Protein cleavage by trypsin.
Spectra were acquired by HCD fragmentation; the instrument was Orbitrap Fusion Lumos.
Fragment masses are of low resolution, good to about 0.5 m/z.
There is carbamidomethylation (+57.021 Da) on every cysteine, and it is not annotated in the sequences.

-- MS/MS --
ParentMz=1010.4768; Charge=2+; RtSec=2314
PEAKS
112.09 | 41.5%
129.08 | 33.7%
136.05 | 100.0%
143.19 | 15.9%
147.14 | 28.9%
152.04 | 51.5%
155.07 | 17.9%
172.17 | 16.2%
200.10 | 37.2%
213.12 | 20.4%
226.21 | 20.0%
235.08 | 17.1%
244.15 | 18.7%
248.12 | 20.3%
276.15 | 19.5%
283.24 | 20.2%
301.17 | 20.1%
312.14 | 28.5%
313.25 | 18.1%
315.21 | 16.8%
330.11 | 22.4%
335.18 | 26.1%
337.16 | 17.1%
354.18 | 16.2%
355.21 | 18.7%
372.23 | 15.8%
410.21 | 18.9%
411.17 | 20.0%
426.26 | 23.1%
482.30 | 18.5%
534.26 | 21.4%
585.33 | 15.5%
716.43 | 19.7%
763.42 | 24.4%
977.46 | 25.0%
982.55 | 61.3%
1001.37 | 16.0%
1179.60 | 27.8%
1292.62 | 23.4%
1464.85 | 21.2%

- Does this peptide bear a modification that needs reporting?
  No modification to report.

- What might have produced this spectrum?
  QATAALTALSDVDNDEETR
ID confidence: 0.99

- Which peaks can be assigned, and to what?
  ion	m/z
y(2)	276.15
y(4)	534.26
y(6)	763.42
y(8)	977.46
y(10)	1179.60
y(11)	1292.62
y(13)	1464.85
b(2)	200.10
b(3)	301.17
b(4)	372.23
b(3)-H2O	283.24
b(4)-H2O	354.18
b(4)-NH3	355.21
b(5)-NH3	426.26
a(2)	172.17
prec-H2O(2+)	1001.37